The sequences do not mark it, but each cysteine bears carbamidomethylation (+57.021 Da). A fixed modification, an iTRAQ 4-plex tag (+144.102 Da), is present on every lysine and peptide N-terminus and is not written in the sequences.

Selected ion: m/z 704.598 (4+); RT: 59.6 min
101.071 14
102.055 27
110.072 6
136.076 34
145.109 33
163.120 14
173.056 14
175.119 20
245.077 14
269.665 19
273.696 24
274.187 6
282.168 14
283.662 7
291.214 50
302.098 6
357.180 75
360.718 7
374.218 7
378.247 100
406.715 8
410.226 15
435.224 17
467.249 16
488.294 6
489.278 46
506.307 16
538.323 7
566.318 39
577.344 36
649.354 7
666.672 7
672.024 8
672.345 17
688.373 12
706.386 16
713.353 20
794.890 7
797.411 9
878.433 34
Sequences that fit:
- HQGVM(+15.99)VGM(+15.99)GQKDSYVGDEAQSK (firm, 99%)
Mods: oxidation on M5 and oxidation on M8 | Matched intensity: 84% | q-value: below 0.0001 | Order not shown by the fragments: M8-D12, S13-V15, G16-D17
Ion assignments:
101.071 → immonium Q
102.055 → immonium E
110.072 → immonium H
136.076 → immonium Y
145.109 → tag ion
173.056 → internal-GD
245.077 → internal-DE
274.187 → y1-NH3
282.168 → b1
283.662 → b4^2
291.214 → y1
302.098 → internal-GDE
357.180 → b5^2
378.247 → y2
406.715 → b6^2
410.226 → b2
435.224 → b7^2
467.249 → b3
488.294 → y3-H2O
489.278 → y3-NH3
506.307 → y3
538.323 → a4
566.318 → b4
577.344 → y4
649.354 → b5-CH4SO
688.373 → y5-H2O
706.386 → y5
713.353 → b5
794.890 → b12^2
878.433 → y7

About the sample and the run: Sample: Mus musculus. Sample conditions: material: primary astrocytes; extract: singly phosphorylated peptides; fraction: 2. The peptides come from proteins digested with trypsin. The instrument used was Q Exactive.